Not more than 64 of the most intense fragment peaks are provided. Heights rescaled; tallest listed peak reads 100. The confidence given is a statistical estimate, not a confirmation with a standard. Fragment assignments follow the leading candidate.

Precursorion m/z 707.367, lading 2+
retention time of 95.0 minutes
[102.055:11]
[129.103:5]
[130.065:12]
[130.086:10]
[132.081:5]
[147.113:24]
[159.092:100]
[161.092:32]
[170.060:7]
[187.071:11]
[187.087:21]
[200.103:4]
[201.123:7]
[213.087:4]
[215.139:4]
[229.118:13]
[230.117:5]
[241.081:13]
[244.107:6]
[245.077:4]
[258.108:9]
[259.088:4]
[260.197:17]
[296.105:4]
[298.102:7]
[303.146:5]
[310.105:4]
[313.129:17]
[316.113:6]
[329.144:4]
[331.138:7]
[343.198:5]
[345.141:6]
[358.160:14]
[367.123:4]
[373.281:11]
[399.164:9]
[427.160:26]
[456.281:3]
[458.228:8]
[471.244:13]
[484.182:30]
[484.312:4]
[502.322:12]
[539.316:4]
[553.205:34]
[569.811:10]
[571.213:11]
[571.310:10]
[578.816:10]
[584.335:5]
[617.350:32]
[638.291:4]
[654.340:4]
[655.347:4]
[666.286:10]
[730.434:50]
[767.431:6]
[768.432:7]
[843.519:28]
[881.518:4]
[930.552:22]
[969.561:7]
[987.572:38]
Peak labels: y1 (147.113) | y2 (260.197) | y3 (373.281) | y4 (502.322) | y5 (617.350) | y6 (730.434) | y7 (843.519) | y8 (930.552) | y9 (987.572) | b2 (241.081) | b3 (427.160) | b4 (484.182) | b5 (571.213) | y1-18 (129.103) | y1-17 (130.086) | y4-18 (484.312) | y9-18 (969.561) | y10-17^2 (578.816) | b5-18 (553.205) | b6-18 (666.286) | a2 (213.087) | a3 (399.164) | int. SL (201.123) | int. LD (229.118) | int. WG (244.107) | int. DE (245.077) | int. WGS-18 (313.129) | int. WGS (331.138) | int. LDE (358.160) | int. LLDE (471.244) | Imm-E (102.055) | Imm-W (159.092)
Matches:
1. [Gln->pyro-Glu]-QEWGSLLDELLK, probability 0.99
Modifications: cyclisation to pyroglutamate on the N-terminus
Chemical formula: C65H100N14O21
Bonds covered: 10 of 11
Protein: ATP-dependent 6-phosphofructokinase (PSYICH_LOCUS2601, A0A9P0CLU4)
Position in protein: 136-147
Protein's organism: Psylliodes chrysocephalus

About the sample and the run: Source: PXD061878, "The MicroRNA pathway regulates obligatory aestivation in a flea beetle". The sample was taken from Psylliodes chrysocephalus. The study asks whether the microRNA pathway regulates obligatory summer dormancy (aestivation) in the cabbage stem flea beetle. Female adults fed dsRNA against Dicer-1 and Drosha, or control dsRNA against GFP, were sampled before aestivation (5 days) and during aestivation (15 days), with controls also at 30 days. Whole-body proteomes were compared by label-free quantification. Conditions of this sample: material: whole body, adult females (pool of 4). Cleaved with trypsin. MS instrument: Q Exactive | fragmentation: HCD.